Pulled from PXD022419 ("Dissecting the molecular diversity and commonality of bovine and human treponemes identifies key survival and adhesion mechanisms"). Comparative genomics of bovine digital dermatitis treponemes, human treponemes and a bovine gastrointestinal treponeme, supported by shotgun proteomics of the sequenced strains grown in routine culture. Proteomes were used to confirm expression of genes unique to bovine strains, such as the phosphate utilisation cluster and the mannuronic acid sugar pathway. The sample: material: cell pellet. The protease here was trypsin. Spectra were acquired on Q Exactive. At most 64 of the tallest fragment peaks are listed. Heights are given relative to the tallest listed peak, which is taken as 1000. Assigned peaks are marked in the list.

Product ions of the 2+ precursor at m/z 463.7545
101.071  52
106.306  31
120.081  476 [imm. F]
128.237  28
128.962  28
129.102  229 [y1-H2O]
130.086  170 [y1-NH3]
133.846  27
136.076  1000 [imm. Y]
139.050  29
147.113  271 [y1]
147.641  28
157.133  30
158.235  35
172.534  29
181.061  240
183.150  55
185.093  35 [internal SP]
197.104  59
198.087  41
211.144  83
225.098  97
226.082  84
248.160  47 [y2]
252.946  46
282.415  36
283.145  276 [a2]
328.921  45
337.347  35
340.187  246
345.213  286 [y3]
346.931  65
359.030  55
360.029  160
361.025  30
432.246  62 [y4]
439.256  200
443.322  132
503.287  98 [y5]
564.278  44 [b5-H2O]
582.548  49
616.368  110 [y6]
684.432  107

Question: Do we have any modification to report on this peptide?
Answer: No, there is none to report.

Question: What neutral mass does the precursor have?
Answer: Taking the proton mass 1.00728 off the m/z and then multiplying by 2 gives 925.494 Da.

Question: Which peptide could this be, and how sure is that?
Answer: {"YFIASPTK": "confident"}